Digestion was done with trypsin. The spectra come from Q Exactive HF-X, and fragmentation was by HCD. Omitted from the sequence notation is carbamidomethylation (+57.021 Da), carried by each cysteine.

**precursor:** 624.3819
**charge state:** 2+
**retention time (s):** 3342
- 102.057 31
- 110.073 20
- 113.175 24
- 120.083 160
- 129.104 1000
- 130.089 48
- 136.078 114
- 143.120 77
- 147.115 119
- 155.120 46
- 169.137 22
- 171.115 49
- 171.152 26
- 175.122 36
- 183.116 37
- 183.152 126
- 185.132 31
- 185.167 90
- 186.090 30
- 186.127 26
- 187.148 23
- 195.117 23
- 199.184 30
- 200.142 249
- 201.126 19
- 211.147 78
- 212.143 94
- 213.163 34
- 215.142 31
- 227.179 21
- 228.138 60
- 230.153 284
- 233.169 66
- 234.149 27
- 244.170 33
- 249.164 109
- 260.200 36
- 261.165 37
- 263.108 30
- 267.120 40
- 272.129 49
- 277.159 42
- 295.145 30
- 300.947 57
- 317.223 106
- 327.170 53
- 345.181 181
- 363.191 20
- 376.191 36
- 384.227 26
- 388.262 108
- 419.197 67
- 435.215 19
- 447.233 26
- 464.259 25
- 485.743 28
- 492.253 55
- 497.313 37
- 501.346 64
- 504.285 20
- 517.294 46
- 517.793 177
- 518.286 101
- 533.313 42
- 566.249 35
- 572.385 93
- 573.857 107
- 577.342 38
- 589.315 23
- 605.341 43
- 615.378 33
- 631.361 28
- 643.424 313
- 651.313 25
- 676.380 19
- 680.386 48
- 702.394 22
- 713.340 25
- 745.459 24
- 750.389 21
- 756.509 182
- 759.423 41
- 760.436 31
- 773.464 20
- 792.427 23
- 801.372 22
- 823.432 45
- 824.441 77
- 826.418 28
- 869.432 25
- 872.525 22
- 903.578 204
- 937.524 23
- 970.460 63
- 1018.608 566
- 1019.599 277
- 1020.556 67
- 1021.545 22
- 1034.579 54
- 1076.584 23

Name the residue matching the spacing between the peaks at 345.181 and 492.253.
The difference is 147.072, which corresponds to phenylalanine (F), residue mass 147.068.

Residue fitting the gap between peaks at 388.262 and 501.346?
Gap of 113.084 observed, consistent with residue mass 113.084 for leucine or isoleucine (L/I).

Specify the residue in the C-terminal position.
K, that is, lysine.

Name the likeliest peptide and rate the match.
TKDFIAALAGLK
Probability correct: 0.99

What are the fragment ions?
y1 (147.115) | y2 (260.200) | y3 (317.223) | y4 (388.262) | y5 (501.346) | y6 (572.385) | y7 (643.424) | y8 (756.509) | y9 (903.578) | y10 (1018.608) | y11++ (573.857) | b2 (230.153) | b3 (345.181) | b4 (492.253) | b5 (605.341) | b6 (676.380) | y1-H2O (129.104) | y1-NH3 (130.089) | b2-H2O (212.143) | b3-H2O (327.170) | a4 (464.259) | a5 (577.342) | prec-H2O++ (615.378) | internal-DFI (376.191) | internal-DFIA (447.233) | internal-KDFI (504.285) | imm F (120.083)